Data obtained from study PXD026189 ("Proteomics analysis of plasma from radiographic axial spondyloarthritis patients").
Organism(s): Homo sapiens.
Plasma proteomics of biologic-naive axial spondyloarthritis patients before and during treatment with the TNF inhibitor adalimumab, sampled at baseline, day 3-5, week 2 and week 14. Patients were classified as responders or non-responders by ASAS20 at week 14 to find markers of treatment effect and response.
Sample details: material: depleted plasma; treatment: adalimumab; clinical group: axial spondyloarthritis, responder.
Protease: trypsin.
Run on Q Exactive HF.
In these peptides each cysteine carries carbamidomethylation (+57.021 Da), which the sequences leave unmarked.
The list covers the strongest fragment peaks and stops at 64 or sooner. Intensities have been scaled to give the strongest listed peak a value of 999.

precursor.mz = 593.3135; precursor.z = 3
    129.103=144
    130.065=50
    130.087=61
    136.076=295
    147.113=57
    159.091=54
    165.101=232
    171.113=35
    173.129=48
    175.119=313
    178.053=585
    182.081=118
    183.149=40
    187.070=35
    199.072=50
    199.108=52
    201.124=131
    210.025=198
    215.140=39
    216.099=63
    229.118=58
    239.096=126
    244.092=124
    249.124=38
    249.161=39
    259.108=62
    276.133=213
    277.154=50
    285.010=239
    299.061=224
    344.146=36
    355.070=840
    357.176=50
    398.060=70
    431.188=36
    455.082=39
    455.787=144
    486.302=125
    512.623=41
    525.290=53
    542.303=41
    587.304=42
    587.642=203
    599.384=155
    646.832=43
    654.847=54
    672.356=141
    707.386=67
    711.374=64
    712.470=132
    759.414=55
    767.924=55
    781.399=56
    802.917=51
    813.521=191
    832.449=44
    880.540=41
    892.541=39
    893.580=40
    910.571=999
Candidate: NELIPLIYLENPRR with a calcium ion in place of two protons (+37.947 Da) (unlocalised) - possible, 40%
Ion assignments:
- 136.076: imm Y
- 175.119: y1
- 216.099: a2
- 244.092: b2
- 357.176: b3
- 525.290: y4-NH3
- 587.304: parent-H2O³⁺
- 587.642: parent-NH3³⁺
- 654.847: y10²⁺
- 711.374: y11²⁺
- 759.414: y12-NH3²⁺
- 767.924: y12²⁺
- 832.449: y13²⁺